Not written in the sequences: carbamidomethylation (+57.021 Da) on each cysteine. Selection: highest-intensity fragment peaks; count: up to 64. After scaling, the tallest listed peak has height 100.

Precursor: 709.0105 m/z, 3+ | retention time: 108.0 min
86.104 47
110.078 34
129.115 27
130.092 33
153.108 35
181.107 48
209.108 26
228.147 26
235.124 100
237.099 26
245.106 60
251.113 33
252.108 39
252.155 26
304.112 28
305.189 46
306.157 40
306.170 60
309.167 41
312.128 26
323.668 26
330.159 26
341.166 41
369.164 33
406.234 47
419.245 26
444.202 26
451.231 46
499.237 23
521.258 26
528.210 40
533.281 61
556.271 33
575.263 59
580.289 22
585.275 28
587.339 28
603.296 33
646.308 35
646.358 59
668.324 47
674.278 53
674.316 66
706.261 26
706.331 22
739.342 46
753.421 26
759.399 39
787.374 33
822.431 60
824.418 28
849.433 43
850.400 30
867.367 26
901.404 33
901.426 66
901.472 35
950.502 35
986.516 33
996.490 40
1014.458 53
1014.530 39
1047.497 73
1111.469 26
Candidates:
  GSSHPHALNLPM[+15.9949]QAFDASTK: 90%
Modifications: oxidation on M12
Chemical formula: C91H141N27O30S
Mass error: +1.8 ppm
Intensity explained: 17%
Bond coverage: 7 of 19
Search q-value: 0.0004
Neutral mass: 2124.010 Da
Explained peaks:
* 406.234 = y4
* 521.258 = y5
* 668.324 = y6
* 1014.458 = y9
* 787.374 = b8
* 901.426 = b9
* 1014.530 = b10
* 850.400 = y8-NH3
* 996.490 = b10-H2O
* 499.237 = b10-NH3++
* 986.516 = a10

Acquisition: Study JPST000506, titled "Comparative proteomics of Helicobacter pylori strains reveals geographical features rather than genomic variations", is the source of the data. Recorded for this sample: organism: Helicobacter pylori. The protein sample was treated with trypsin for digestion.